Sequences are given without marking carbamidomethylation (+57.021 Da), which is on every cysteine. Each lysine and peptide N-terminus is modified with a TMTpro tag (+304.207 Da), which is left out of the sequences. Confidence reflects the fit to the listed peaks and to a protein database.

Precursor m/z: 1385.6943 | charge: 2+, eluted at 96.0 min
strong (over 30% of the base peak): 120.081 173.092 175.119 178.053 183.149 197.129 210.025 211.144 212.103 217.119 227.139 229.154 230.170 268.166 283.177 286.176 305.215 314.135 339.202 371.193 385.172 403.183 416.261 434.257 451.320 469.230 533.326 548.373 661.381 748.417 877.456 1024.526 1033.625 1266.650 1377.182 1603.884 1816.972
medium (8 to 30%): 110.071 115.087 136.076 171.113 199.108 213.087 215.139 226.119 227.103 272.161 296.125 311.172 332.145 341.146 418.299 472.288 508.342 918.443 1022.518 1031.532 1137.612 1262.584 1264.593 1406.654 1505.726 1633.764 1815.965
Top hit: EVQSEFIEVM(+15.99)NEIWANDQIR - medium, 65% or EVQSEFIEVMNEIW(+15.99)ANDQIR - very low, 30%
Same sequence; the site is what is uncertain.
Source protein: Trifunctional enzyme subunit alpha, mitochondrial (Hadha, Q8BMS1) | Taxon: Mus musculus | Neutral mass: 2769.374 Da
Fragment matches, taking the likeliest candidate:
ion	m/z
y1	175.119
y3	416.261
y13	1633.764
b1	434.257
b2	533.326
b3	661.381
b4	748.417
b5	877.456
b6	1024.526
b7	1137.612
b8	1266.650
parent-NH3^2	1377.182
F immonium	120.081
whole tag	305.215

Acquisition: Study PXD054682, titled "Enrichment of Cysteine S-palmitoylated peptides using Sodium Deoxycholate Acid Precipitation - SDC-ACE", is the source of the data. The study covers Acyrthosiphon pisum and Mus musculus. Experimental condition: material: tissue membrane protein fraction (pooled TMT mix of six tissues); tmt channels: kidney, heart, brain, liver, brown adipose tissue, white adipose tissue (2 replicates each), tissue mixture; extract: SDC-ACE enriched de-palmitoylated peptides; method: TMTpro labelling, high pH RP fractionation, Orbitrap Exploris 480, HCD; fraction: high pH fraction 05. Protease: trypsin. Precursors were fragmented using HCD.